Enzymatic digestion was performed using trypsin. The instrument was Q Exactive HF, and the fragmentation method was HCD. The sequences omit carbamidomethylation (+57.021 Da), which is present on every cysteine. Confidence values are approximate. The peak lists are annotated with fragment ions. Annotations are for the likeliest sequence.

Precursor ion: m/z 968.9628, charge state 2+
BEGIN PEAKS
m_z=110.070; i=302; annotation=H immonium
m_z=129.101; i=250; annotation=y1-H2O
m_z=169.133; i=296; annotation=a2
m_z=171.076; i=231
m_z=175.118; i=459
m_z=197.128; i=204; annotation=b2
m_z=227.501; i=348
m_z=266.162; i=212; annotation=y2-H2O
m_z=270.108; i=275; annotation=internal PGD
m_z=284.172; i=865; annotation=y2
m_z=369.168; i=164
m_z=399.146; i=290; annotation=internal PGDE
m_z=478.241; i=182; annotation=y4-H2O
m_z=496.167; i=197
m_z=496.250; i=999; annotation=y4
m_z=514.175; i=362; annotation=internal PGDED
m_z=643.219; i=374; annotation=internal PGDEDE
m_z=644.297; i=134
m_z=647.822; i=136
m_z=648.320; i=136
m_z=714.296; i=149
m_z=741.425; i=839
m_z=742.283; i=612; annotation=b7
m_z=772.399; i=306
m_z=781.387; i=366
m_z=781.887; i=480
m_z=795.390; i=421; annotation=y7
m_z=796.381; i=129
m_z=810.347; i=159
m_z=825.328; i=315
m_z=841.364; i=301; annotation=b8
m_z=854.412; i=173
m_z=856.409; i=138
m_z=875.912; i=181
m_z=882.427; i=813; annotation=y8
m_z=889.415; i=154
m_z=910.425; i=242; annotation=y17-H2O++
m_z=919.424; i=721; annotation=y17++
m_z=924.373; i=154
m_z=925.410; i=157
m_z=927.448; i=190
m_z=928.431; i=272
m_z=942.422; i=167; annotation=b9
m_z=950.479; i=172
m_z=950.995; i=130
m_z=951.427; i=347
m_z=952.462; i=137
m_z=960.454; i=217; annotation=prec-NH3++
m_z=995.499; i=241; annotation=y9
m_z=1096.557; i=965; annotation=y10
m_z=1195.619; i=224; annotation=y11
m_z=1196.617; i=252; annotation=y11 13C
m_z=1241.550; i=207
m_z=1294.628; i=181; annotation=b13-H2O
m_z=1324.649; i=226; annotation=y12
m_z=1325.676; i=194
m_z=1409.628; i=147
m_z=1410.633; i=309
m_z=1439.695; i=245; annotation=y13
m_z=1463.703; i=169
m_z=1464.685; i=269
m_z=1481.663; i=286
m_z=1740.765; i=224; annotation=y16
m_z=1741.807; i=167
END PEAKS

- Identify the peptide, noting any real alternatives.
  VPGDEDEVTISGLEPDHK
Estimated confidence: very strong
Lower-ranked matches: none close

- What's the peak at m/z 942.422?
  m/z 942.422 is assigned as b9, that is, the first 9 residues (VPGDEDEVT), charge 1+.